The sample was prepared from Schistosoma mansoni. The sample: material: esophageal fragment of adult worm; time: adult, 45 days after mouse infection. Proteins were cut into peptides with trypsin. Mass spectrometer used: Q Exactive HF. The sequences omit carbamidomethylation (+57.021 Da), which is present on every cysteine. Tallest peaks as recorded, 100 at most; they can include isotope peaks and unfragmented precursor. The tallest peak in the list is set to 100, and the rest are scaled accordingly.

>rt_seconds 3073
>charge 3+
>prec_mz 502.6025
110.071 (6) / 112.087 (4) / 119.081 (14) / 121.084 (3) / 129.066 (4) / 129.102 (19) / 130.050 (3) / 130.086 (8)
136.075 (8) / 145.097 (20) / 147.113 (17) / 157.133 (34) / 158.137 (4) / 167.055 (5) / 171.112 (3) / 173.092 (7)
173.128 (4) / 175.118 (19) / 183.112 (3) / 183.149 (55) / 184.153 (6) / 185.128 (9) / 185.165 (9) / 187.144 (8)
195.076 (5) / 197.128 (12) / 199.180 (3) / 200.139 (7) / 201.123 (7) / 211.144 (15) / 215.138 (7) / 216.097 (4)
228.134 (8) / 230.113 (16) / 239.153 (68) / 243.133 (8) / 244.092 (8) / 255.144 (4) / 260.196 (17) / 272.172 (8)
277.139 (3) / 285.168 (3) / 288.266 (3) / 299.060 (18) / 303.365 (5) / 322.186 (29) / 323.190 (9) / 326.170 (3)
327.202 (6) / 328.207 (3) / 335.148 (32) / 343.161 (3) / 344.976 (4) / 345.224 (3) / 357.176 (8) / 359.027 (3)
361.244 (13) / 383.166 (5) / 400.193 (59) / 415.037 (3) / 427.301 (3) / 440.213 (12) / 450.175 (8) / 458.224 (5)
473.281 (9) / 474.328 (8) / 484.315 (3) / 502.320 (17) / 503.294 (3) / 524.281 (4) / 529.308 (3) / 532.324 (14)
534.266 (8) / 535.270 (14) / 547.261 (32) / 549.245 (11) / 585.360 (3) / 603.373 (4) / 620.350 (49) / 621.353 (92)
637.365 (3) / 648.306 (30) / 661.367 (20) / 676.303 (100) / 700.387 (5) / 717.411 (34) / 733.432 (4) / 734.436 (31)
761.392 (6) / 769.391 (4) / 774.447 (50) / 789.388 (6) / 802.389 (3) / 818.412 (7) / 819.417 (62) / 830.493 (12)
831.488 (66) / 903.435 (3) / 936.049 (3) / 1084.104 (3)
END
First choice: RQDFEINELTIK - firm
Cleavages seen: 10 of 11; Order not fixed by the main ion series: R1-Q2
What each peak is: 147.113 = y1, 260.196 = y2, 361.244 = y3, 474.328 = y4, 603.373 = y5, 717.411 = y6, 830.493 = y7, 285.168 = b2, 400.193 = b3, 547.261 = b4, 676.303 = b5, 789.388 = b6, 903.435 = b7, 129.102 = y1-H2O, 130.086 = y1-NH3, 585.360 = y5-H2O, 700.387 = y6-NH3, 383.166 = b3-NH3, 648.306 = a5, 761.392 = a6, 357.176 = internal EIN, 458.224 = internal NELT, 112.087 = imm. R-NH3